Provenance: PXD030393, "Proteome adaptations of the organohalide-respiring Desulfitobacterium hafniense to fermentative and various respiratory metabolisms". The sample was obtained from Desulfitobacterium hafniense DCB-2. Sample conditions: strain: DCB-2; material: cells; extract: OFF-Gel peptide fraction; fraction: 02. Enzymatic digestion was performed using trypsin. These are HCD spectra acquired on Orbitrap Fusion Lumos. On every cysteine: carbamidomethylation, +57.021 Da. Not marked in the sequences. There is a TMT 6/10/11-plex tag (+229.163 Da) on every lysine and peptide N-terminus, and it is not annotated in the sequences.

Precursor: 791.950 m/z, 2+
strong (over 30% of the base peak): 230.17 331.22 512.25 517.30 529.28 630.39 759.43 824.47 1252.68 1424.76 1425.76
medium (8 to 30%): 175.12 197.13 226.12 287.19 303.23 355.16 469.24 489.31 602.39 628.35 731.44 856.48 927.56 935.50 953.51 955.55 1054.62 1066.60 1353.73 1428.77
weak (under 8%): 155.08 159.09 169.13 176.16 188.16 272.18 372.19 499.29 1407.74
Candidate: TWIEPVVPGAER
Assignment confidence: firm, 99%
Competing matches: none
Mods: only the fixed ones | Matched intensity: 82% | Bond coverage: 8 of 11 | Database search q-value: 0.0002 | Protein match: DnaA N-terminal domain-containing protein (Dhaf_1987, B8FRB2) | Position in protein: 35-46 | Observed mass: 1581.885 Da | Order not shown by the fragments: P8-E11
Identified fragments:
y1: 175.12
y5: 529.28
y6: 628.35
y8: 824.47
y9: 953.51
y10: 1066.60
y11: 1252.68
b1: 331.22
b2: 517.30
b3: 630.39
b4: 759.43
b5: 856.48
b6: 955.55
b7: 1054.62
y5-NH3: 512.25
y9-H2O: 935.50
b2-H2O: 499.29
a1: 303.23
a2: 489.31
a3: 602.39
a4: 731.44
a6: 927.56
int. PG: 155.08
int. PV-CO: 169.13
int. PV: 197.13
int. PGA: 226.12
int. PGAE: 355.16
immonium W: 159.09
tag ion: 230.17